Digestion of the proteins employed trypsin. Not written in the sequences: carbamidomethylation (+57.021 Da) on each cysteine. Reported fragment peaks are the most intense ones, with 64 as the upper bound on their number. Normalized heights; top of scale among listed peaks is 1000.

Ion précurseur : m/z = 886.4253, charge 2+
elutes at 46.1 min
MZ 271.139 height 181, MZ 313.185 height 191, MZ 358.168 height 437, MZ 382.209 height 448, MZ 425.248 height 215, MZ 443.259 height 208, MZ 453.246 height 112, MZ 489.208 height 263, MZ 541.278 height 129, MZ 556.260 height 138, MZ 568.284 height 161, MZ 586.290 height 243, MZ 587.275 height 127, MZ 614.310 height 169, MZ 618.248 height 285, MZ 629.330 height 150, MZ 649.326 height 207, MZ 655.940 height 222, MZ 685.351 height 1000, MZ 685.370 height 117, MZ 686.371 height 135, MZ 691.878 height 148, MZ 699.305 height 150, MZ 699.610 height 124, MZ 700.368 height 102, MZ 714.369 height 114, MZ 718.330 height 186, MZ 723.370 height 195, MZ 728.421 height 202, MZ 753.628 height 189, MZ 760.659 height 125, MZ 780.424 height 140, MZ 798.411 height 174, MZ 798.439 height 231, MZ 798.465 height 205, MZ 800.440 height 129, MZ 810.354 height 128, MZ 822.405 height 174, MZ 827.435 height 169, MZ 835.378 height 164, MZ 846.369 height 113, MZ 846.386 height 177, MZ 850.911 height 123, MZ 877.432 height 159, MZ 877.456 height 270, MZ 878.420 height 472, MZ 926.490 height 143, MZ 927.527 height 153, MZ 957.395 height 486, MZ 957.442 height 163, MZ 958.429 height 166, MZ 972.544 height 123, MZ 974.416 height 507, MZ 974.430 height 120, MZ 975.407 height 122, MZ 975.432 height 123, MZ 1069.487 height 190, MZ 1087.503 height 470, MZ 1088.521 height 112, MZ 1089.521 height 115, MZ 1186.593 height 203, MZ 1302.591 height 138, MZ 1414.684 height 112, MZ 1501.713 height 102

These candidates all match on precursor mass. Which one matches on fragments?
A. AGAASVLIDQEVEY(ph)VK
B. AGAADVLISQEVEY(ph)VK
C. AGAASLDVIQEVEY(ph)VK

Selected: C, AGAASLDVIQEVEY(ph)VK. Count of matched b and y ions: 12 for A, 10 for B and 16 for C.

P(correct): 0.99
Annotation:
m/z 685.351: b(8)
m/z 957.395: y(7)-NH3
m/z 1087.503: y(8)
m/z 358.168: b(5)
m/z 618.248: y(4)
m/z 489.208: y(3)
m/z 586.290: b(7)
m/z 798.439: b(9)
m/z 1186.593: y(9)
m/z 1069.487: y(8)-H2O
m/z 271.139: b(4)
m/z 822.405: y(14)++
m/z 877.432: parent-H2O++
m/z 699.305: y(5)-H2O
m/z 926.490: b(10)
m/z 780.424: b(9)-H2O
m/z 850.911: y(15)++
m/z 975.432: y(7) 13C
m/z 974.430: y(7)
m/z 846.369: y(6)
m/z 453.246: b(6)-H2O
m/z 1414.684: y(11)
m/z 1501.713: y(12)